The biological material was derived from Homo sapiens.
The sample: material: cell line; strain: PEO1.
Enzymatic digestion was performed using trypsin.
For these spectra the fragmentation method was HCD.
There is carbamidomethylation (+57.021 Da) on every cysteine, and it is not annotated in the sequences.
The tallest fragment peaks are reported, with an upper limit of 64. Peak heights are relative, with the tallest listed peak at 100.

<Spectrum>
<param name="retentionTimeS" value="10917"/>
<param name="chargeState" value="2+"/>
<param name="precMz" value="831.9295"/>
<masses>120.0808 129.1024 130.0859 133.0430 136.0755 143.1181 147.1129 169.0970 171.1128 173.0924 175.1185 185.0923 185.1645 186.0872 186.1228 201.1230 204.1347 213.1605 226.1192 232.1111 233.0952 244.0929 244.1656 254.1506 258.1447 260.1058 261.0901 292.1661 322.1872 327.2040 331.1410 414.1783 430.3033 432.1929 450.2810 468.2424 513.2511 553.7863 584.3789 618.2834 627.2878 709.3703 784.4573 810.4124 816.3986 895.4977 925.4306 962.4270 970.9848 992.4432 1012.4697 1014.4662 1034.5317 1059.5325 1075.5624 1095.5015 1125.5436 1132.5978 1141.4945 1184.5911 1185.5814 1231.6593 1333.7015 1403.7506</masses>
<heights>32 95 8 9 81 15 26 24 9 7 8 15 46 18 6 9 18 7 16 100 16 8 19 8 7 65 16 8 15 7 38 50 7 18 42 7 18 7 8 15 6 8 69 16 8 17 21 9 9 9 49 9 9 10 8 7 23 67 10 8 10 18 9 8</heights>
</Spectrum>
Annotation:
  147.11 y1
  204.13 y2
  430.30 y4
  784.46 y7
  1075.56 y9
  1132.60 y10
  1231.66 y11
  1403.75 y13
  260.11 b2
  331.14 b3
  432.19 b4
  129.10 y1-H2O
  130.09 y1-NH3
  186.12 y2-H2O
  895.50 y8-NH3
  414.18 b4-H2O
  513.25 b5-H2O
  133.04 a1
  232.11 a2
  143.12 internal VA-CO
  171.11 internal VA
  173.09 internal AT
  201.12 internal TV
  226.12 internal QP
  258.14 internal TVG
  468.24 internal PQEL
  136.08 imm(Y)
Best hit: CVATVGYQPQELLGK - confident, 99%
Modifications: only the fixed ones | Elemental formula: C73H119N19O23S | Precursor mass error: -0.1 ppm | Intensity explained: 59% | Cleavages seen: 9 of 14 | Protein: Aryl hydrocarbon receptor nuclear translocator (ARNT, P27540) | Residues the ladder does not order: C1-V2, Y7-Q8, P9-E11